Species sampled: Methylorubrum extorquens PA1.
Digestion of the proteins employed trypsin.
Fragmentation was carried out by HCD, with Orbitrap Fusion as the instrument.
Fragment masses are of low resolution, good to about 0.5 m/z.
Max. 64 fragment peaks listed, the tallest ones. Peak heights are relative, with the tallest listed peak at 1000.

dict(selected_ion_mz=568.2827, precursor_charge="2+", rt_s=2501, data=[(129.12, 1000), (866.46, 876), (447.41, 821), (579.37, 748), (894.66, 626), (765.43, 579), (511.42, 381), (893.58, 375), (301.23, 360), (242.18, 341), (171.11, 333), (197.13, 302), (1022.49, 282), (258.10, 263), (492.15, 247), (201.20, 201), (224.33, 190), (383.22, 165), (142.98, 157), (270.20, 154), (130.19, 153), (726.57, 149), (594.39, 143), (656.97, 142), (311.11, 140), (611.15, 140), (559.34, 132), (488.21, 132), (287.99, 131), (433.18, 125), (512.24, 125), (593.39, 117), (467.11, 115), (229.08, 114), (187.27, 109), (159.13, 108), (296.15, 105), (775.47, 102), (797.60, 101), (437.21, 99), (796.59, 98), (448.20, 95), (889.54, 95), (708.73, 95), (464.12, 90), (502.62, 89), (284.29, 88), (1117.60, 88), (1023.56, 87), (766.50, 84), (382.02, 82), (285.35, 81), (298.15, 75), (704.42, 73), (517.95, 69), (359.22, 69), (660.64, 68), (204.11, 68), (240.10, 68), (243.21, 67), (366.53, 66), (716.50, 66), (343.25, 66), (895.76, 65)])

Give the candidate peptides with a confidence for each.
LGVTWSC[+57.0215]NAK, probability 0.99

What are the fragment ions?
492.15: y4 | 579.37: y5 | 765.43: y6 | 383.22: y6^2+ | 866.46: y7 | 1022.49: y9 | 171.11: b2 | 270.20: b3 | 129.12: y1-H2O | 201.20: y2-NH3 | 142.98: a2 | 242.18: a3 | 343.25: a4 | 559.34: prec-H2O^2+ | 159.13: immonium W | 766.50: y6 13C | 1023.56: y9 13C

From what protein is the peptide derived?
Hopanoid biosynthesis associated radical SAM protein HpnJ (hpnJ, A0A1S1P5S0), residues 273 to 282.

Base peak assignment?
m/z 129.12 is identified as y1-H2O, representing the last residue (K), charge 1+ after loss of water.